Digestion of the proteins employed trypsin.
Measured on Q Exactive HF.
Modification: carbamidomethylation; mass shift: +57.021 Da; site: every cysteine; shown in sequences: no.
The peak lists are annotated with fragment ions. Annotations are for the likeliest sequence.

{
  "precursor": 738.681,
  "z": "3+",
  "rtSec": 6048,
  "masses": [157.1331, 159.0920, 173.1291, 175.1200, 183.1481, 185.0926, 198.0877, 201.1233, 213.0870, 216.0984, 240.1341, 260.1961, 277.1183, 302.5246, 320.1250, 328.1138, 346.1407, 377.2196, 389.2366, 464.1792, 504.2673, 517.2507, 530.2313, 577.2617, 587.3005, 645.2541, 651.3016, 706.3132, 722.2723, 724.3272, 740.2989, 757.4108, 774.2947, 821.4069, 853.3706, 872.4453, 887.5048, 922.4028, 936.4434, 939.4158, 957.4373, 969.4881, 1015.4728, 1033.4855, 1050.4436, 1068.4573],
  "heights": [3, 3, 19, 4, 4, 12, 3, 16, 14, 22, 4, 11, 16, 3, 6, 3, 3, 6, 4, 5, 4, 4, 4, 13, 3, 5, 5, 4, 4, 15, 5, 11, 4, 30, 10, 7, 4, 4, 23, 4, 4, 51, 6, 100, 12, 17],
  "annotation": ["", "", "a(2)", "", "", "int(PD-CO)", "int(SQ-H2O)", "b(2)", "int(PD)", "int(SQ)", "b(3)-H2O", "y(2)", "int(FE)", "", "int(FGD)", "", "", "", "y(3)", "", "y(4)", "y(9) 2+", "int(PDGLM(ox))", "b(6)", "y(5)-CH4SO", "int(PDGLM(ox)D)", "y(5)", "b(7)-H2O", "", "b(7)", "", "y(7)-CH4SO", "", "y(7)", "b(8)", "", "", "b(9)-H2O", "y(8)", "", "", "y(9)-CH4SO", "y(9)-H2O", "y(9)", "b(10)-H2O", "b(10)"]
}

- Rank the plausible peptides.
  1) LSGFGDFESQLPDGLM(ox)DELK	99%

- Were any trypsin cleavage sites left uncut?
  The peptide contains none.